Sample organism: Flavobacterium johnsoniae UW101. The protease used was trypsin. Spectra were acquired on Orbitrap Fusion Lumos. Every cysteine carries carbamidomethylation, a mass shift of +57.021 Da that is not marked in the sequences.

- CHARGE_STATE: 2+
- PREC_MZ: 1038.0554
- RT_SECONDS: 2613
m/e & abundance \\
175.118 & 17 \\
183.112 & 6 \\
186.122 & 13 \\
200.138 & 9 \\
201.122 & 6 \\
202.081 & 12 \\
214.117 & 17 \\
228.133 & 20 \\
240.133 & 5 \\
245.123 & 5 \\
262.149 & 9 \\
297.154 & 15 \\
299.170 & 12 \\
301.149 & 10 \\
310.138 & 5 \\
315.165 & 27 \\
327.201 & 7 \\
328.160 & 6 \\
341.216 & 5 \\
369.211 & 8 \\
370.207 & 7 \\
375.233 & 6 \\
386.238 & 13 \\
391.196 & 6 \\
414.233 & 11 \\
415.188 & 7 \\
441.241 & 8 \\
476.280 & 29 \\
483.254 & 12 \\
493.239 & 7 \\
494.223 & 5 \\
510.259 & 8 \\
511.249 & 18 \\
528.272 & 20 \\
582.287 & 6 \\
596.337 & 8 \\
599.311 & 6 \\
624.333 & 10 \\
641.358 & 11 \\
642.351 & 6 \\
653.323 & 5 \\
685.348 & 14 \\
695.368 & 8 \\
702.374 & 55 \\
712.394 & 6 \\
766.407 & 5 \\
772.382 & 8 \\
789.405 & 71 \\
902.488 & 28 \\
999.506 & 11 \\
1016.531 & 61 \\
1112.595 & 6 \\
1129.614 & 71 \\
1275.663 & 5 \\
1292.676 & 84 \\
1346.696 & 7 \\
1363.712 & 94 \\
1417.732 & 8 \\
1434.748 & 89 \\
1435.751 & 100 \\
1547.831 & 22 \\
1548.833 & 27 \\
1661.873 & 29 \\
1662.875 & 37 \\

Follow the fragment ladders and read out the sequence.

Since the precursor at m/z 1038.0554 has charge 2+, its neutral mass is 2074.096 Da.

y series, reading in from the C-terminus, initial value water plus a proton (19.018):
y1 175.118: +156.100 = R
y2 262.149: +87.031 = S
y3 375.233: +113.084 = L/I
y4 476.280: +101.047 = T
y6 702.374: +226.094 = tentatively E + P, order unknown
y7 789.405: +87.031 = S
y8 902.488: +113.083 = L/I
y9 1016.531: +114.043 = N
y10 1129.614: +113.083 = L/I
y11 1292.676: +163.062 = Y
y12 1363.712: +71.036 = A
y13 1434.748: +71.036 = A
y14 1547.831: +113.083 = L/I
y15 1661.873: +114.042 = N
Delta mass, final y ion to intact peptide (MH+): 413.23 = an unassigned stretch

b series, read from the N-terminus, starting from a proton (1.007):
b2 201.122: +200.115 = tentatively L/I + S, or T + V, order unknown
b3 315.165: +114.043 = N
b4 414.233: +99.068 = V
b5 528.272: +114.039 = N
b6 641.358: +113.086 = L/I
b7 712.394: +71.036 = A

Partial sequence: {200.115}NVNLAAYLNLS{226.094}TLSR. L is written for L/I.

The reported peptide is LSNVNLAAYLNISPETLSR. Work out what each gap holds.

LS weighs 200.116, for the gap of 200.115.
PE weighs 226.095, for the gap of 226.094.
Total: 2074.106 Da calculated, 2074.096 Da from the precursor.

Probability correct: 99%
Marked peaks: 1435.751 y13 isotope, 1363.712 y12, 1434.748 y13, 1292.676 y11, 789.405 y7, 1129.614 y10, 1016.531 y9, 702.374 y6, 1662.875 y15 isotope, 476.280 y4, 1661.873 y15, 902.488 y8, 315.165 b3, 1548.833 y14 isotope, 1547.831 y14, 228.133 int NL, 528.272 b5, 511.249 b5-NH3, 175.118 y1, 214.117 int NV, 297.154 b3-H2O, 685.348 y6-NH3, 386.238 a4, 186.122 int NV-CO, 299.170 int NLA, 202.081 int SN, 414.233 b4, 641.358 b6, 999.506 y9-NH3, 301.149 int SNV, 624.333 b6-NH3, 200.138 int NL-CO, 262.149 y2, 772.382 y7-NH3, 1417.732 y13-NH3, 510.259 b5-H2O, 695.368 b7-NH3, 441.241 int NVNL, 415.188 int SNVN, 370.207 int NLAA, 1346.696 y12-NH3, 327.201 int VNL, 391.196 int YLN, 375.233 y3, 328.160 int NVN, 201.122 b2, 1112.595 y10-NH3, 712.394 b7, 183.112 b2-H2O, 766.407 b8-NH3, 245.123 y2-NH3, 341.216 int LNI